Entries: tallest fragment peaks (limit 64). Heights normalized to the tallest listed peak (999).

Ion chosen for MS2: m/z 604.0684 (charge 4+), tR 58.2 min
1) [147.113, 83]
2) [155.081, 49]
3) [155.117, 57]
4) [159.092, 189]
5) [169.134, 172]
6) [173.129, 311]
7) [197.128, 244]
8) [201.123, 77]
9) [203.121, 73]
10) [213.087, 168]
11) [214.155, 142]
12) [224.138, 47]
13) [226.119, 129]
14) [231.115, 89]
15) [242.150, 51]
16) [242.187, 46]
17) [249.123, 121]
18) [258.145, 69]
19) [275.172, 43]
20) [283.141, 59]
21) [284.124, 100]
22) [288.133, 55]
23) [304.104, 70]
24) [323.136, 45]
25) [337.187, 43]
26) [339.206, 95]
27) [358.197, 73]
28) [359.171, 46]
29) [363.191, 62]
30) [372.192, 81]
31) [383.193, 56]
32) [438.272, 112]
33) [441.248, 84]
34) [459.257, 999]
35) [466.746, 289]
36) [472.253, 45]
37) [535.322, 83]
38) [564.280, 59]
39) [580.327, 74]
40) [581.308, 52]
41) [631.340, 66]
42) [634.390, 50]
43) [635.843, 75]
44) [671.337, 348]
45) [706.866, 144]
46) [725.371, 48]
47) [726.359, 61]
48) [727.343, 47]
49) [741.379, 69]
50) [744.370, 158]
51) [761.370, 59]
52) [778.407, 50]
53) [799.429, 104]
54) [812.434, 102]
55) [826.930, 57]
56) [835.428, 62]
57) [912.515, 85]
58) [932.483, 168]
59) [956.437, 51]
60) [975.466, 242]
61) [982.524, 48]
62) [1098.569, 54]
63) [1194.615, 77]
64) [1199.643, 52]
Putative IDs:
#1 QLNNKYPDAVATWLKPDPSQK	confident
Modifications: none | Theoretical neutral mass: 2412.2438 Da | Precursor error: +0.3 ppm | Explained intensity: 47% | Cleavages seen: 11 of 20 | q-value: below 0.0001 | Neutral mass: 2412.244 Da | Order not shown by the fragments: Q1-L2, N3-Y6, D8-V10, T12-W13, P16-D17, P18-S19
Identified fragments: y_1 147.113; Imm-W 159.092; int(PD) 213.087; a_2 214.155; b_2-H2O 224.138; b_2 242.150; int(LK) 242.187; y_2-NH3 258.145; y_2 275.172; int(PDA) 284.124; int(TW) 288.133; int(ATW) 359.171; b_6-H2O++ 372.192; int(PDAV) 383.193; y_4-H2O 441.248; y_4 459.257; int(ATWL) 472.253; b_5-NH3 581.308; y_11++ 635.843; y_6 671.337; b_6-NH3 744.370; y_14++ 778.407; y_7 799.429; y_15++ 826.930; y_8 912.515; y_10 1199.643

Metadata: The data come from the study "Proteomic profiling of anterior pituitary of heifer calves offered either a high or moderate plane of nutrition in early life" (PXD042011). Taxonomy: Bos taurus. Experimental condition: material: anterior pituitary; time: 21 weeks of age. The peptides come from proteins digested with trypsin. Note that the data were acquired on Q Exactive HF with HCD fragmentation.